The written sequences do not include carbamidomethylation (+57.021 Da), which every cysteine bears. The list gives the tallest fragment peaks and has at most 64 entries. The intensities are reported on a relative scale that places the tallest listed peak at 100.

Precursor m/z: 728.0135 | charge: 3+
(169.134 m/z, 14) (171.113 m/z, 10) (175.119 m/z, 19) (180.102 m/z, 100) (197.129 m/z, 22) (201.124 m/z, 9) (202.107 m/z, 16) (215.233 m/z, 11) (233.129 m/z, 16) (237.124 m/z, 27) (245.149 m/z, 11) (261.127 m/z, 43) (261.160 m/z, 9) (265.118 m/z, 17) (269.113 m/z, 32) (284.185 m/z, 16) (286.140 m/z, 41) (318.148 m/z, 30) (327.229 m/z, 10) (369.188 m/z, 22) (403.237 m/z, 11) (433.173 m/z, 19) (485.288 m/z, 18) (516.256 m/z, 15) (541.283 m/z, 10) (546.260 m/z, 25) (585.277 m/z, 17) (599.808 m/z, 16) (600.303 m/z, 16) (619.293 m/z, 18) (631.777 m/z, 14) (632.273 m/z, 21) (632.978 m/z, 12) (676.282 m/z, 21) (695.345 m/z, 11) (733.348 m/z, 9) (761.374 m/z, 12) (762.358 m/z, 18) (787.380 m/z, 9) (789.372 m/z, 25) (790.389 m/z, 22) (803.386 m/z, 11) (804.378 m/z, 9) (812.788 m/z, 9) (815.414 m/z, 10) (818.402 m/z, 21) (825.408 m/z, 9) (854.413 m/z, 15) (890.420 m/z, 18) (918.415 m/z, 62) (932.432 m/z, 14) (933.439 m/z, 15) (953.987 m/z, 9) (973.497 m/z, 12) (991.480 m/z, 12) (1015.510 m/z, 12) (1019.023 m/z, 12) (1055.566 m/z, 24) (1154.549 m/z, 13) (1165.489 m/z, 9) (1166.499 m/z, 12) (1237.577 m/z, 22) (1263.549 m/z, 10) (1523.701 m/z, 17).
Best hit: IM[+15.9949]GLDLPSGGHLTHGFYTYS (more likely than not)
Marked peaks:
197.129: b2-CH4SO
233.129: a2
261.127: b2
269.113: y2
318.148: b3
546.260: b5
762.358: y14^2
825.408: b16^2
1523.701: y14

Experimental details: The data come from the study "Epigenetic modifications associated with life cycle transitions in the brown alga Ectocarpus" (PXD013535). The sample was sourced from Ectocarpus siliculosus. Sample conditions: strain: Ec32; material: histones from isolated nuclei; extract: acid-extracted histones, SDS-PAGE gel band, protease digest. The peptides result from digestion with trypsin. Acquired on Q Exactive HF-X with HCD.